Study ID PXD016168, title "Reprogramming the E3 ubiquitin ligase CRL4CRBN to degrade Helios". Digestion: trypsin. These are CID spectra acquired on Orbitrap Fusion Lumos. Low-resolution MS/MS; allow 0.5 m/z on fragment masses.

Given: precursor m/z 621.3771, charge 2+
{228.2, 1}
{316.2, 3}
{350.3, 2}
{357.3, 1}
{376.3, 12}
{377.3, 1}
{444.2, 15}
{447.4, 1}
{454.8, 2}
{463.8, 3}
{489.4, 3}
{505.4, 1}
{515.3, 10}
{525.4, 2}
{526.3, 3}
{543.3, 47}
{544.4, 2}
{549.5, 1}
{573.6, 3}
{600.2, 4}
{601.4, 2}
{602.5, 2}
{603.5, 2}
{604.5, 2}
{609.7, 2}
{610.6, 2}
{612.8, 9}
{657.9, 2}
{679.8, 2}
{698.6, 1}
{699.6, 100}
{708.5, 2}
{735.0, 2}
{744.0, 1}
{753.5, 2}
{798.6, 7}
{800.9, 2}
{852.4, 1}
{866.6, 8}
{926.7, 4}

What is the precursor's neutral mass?
Applying (m/z − 1.00728) × 2 yields 1240.740 Da.

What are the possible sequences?
1. WEQVPLIK(+229.16)	confident

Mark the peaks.
699.6 -> y4, 543.3 -> b4, 444.2 -> b3, 376.3 -> y1, 515.3 -> a4, 612.8 -> parent-H2O++, 866.6 -> b7, 798.6 -> y5, 926.7 -> y6, 489.4 -> y2, 526.3 -> b4-NH3, 463.8 -> y6++, 316.2 -> b2, 350.3 -> y4++, 753.5 -> b6, 544.4 -> b4 isotope, 377.3 -> y1 isotope